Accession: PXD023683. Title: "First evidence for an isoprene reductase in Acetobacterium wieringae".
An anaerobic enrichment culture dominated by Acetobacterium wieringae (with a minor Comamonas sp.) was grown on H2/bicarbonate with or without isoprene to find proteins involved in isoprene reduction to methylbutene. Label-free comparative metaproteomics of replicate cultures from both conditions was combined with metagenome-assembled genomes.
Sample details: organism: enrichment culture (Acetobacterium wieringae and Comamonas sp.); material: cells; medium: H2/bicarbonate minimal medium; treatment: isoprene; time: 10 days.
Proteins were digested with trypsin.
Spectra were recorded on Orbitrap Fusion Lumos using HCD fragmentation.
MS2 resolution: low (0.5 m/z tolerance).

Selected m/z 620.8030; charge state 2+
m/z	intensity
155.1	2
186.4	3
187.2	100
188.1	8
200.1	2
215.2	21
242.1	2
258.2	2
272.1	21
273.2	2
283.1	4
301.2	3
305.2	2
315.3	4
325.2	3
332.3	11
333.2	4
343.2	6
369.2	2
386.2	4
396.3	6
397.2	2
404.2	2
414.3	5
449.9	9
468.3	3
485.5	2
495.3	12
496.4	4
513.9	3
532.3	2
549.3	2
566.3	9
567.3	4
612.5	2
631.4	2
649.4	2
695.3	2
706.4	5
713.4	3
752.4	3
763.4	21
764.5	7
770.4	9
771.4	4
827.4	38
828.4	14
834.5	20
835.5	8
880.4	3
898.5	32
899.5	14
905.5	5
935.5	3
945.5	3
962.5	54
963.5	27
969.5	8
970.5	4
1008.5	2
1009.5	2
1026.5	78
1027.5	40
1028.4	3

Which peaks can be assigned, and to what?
{"a2": 187.2, "y11": 1026.5, "y11 isotope": 1027.5, "y8": 827.4, "y9": 898.5, "b3": 272.1, "b2": 215.2, "y8 isotope": 828.4, "y9 isotope": 899.5, "y4": 495.3, "y3": 332.3, "y5": 566.3, "y9++": 449.9, "y7": 770.4, "y10": 969.5, "b5-H2O": 396.3, "b4": 343.2, "y10 isotope": 970.5, "y5 isotope": 567.3, "y4 isotope": 496.4, "y7 isotope": 771.4, "b4-H2O": 325.2, "y6": 713.4, "y7-H2O": 752.4, "y11++": 513.9, "y9-H2O": 880.4, "y11-H2O": 1008.5, "y2-NH3": 258.2, "y6-H2O": 695.3, "y5-NH3": 549.3}

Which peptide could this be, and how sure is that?
TIGAAGGM[+15.9949]AYGQK
Conf.: high, 99%

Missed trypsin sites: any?
None present.

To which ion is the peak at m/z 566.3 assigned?
The annotation at m/z 566.3 is y5, which stands for the last 5 residues (AYGQK), charge 1+.